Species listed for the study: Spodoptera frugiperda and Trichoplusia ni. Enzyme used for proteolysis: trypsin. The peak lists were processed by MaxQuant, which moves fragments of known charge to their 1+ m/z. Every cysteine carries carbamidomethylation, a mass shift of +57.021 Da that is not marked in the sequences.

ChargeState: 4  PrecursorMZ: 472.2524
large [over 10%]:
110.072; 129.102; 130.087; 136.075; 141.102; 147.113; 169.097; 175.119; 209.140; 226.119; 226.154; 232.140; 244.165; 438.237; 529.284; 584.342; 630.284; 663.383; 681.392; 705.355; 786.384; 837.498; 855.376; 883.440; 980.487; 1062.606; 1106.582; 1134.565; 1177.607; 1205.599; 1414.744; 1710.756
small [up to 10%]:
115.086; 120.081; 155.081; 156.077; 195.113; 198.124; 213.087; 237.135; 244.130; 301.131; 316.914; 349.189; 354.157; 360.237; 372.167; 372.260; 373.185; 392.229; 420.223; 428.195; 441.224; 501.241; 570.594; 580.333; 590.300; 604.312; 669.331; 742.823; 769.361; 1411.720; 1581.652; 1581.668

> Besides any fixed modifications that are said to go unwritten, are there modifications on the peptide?
Modifications to report: none.

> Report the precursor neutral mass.
1884.980 Da. Working: subtract the proton mass 1.00728 from the m/z, then multiply by 4.

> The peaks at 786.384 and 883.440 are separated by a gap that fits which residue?
The gap is 97.056, which matches proline (P), residue mass 97.053.

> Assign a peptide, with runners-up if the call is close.
RRTDQEPPPGAPPDKPK
Assignment confidence: firm
Competing matches: nothing close

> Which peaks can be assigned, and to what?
{"y1-H2O": 129.102, "y1-NH3": 130.087, "internal-AP-CO": 141.102, "y1": 147.113, "internal-PG": 155.081, "internal-AP": 169.097, "internal-PP": 195.113, "internal-PD": 213.087, "internal-PGA": 226.119, "y2-H2O": 226.154, "internal-DK": 244.130, "y2": 244.165, "internal-PPPG": 349.189, "y3": 372.260, "internal-RTD": 373.185, "internal-PPPGA": 420.223, "internal-PPDK": 438.237, "internal-RTDQ": 501.241, "b4": 529.284, "y5": 584.342, "y6-H2O": 663.383, "y6": 681.392, "b6-NH3": 769.361, "b6": 786.384, "b7": 883.440, "b8": 980.487, "b10": 1134.565, "a11": 1177.607, "b11": 1205.599}

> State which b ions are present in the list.
b4, b6, b7, b8, b10 and b11.

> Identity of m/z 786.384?
The peak at m/z 786.384 is the ion b6, which here means the first 6 residues (RRTDQE), charge 1+.

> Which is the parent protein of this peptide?
von Willebrand factor A domain-containing protein 8 (LOC118268963, A0A9R0EYY8, Spodoptera frugiperda), residues 1185 to 1201; it is shared, with other genes numbering 2.

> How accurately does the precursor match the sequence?
That is an error of -0.1 ppm, since the calculated m/z is 472.2524.